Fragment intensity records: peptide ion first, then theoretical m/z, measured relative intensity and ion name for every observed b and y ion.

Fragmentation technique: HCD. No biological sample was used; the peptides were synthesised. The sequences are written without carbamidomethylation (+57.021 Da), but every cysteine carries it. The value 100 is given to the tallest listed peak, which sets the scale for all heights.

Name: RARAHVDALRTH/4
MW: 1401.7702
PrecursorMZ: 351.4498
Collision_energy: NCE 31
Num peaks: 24
156.077 69 y1+
192.627 10 b3++
198.119 7 b5+++
228.146 8 b2+
231.142 3 b6+++
257.124 12 y2+
263.658 6 y4++
269.484 30 b7+++
296.675 60 b5++
299.177 30 y5++
316.839 6 y8+++
346.209 9 b6++
356.690 6 y6++
382.892 21 b10+++
403.723 100 b7++
406.225 7 y7++
413.226 22 y3+
416.574 5 b11+++
439.241 26 b8++
495.783 8 b9++
526.310 17 y4+
597.347 16 y5+
712.374 16 y6+
811.442 5 y7+

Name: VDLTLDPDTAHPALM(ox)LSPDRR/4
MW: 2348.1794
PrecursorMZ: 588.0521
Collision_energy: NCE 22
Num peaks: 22
166.114 7 y2++
215.103 34 b2+
328.187 17 b3+
429.234 14 b4+
494.261 3 y13+++
542.318 5 b5+
564.954 100 y15+++
586.316 8 y10++
603.297 85 y16+++
640.991 95 y17+++
654.846 5 y11++
657.345 5 b6+
674.674 97 y18+++
690.364 5 y12++
712.369 58 y19+++
740.888 5 y13++
750.711 19 y20+++
798.402 2 y14++
846.928 58 y15++
904.441 34 y16++
960.983 10 y17++
1011.507 5 y18++

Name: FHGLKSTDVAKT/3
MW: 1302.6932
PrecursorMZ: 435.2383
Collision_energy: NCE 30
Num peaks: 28
120.066 77 y1+
248.160 26 y2+
285.135 100 b2+
292.171 4 b5++
317.674 3 y6++
319.198 11 y3+
335.687 4 b6++
342.156 27 b3+
361.190 4 y7++
386.211 44 b7++
418.266 12 y4+
425.237 9 y8++
443.725 12 b8++
455.240 19 b4+
481.779 2 y9++
493.259 5 b9++
510.290 29 y10++
533.293 17 y5+
578.820 12 y11++
583.335 6 b5+
592.825 2 b11++
634.341 10 y6+
721.373 14 y7+
771.415 2 b7+
849.468 4 y8+
886.442 4 b8+
985.510 5 b9+
1056.547 6 b10+